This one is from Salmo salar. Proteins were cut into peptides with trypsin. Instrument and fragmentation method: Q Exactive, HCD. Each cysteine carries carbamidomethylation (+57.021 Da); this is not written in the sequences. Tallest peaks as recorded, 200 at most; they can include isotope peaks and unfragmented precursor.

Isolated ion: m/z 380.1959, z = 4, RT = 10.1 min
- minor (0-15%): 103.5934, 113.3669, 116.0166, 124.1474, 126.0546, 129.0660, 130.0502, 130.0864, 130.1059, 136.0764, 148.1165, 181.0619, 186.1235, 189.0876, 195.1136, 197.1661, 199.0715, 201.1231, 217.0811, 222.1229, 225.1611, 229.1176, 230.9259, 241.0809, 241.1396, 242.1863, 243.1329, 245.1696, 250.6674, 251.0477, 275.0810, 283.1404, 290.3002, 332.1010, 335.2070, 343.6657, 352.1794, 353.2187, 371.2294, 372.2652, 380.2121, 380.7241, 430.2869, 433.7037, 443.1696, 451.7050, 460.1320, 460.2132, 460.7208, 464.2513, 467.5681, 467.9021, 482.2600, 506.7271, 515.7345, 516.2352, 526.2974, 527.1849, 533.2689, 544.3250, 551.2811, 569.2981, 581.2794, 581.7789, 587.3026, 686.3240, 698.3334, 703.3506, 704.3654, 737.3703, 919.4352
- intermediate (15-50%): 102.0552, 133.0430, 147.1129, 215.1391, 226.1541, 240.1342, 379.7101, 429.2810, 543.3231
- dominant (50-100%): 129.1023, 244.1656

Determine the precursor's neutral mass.
With 1.00728 as the proton mass, (m/z − 1.00728) × 4 = 1516.754 Da.

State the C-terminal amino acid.
Lysine, K.

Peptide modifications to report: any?
No.

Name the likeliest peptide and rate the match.
VEKLESECNGKPK
Confidence in the match: 0.99

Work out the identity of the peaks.
102.0552: imm E
129.1023: y1-H2O
130.0864: y1-NH3
130.1059: y1-H2O+i
133.0430: imm C(cam)
147.1129: y1
148.1165: y1+i
201.1231: a2
226.1541: y2-H2O
229.1176: b2
244.1656: y2
245.1696: y2+i
332.1010: CNG internal
343.6657: y6-NH3^2
352.1794: y6^2
353.2187: EKL-H2O internal
371.2294: EKL internal
372.2652: y3
429.2810: y4
430.2869: y4+i
451.7050: y8-NH3^2
460.2132: y8^2
515.7345: y9-H2O^2
516.2352: y9-NH3^2
526.2974: y5-NH3
543.3231: y5
544.3250: y5+i
581.2794: y10^2
581.7789: y10^2+i
686.3240: b12^2
703.3506: y6
919.4352: y8

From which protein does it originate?
Cerebellin-2 (LOC123727253, A0ABM3CYA5), residues 78 to 90 (not unique: other genes encoding it, 1).

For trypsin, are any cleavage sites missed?
1; cleavage was missed after K3.

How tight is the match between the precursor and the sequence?
We calculate m/z 380.1962, so the error is -0.7 ppm.